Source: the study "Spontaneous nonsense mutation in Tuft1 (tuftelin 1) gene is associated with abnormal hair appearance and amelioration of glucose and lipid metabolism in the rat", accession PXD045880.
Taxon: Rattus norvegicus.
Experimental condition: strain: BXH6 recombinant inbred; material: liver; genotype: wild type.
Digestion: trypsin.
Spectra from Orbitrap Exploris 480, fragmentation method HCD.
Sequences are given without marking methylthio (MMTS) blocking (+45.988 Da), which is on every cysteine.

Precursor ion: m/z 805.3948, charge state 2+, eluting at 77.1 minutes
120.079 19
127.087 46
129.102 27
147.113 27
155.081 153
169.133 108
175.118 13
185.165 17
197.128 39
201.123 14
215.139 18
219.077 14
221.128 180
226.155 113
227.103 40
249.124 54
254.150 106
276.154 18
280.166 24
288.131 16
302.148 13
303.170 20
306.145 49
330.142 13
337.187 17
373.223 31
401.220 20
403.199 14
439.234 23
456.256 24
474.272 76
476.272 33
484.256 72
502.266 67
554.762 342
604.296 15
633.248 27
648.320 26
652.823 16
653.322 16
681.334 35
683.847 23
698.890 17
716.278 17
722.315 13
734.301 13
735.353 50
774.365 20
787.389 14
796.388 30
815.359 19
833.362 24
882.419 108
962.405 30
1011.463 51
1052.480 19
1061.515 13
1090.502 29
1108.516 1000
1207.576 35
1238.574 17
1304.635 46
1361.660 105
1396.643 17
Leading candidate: TFGPVPEFSGDTVEK [very strong]
Modified residues: none | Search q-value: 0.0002 | Source protein: Lambda-crystallin homolog (Cryl1, Q811X6) | Taxon: Rattus norvegicus | Stretches of unproven order: T1-F2, G10-D11, T12-V13
Annotation: 120.079 immonium F; 127.087 int GP-CO; 129.102 y1-H2O; 147.113 y1; 155.081 int GP; 169.133 int PV-CO; 197.128 int PV; 201.123 int TV; 221.128 a2; 227.103 int PE; 249.124 b2; 254.150 int GPV; 276.154 y2; 288.131 b3-H2O; 302.148 int FGP; 306.145 b3; 401.220 int FGPV; 403.199 b4; 474.272 a5; 476.272 y4; 484.256 b5-H2O; 502.266 b5; 554.762 y10^2; 604.296 y11^2; 633.248 int PEFSGD; 648.320 y6; 652.823 y12^2; 653.322 y12^2 M+1; 681.334 y13^2; 735.353 y7; 796.388 p-H2O^2; 882.419 y8; 1011.463 y9; 1090.502 y10-H2O; 1108.516 y10; 1207.576 y11; 1304.635 y12; 1361.660 y13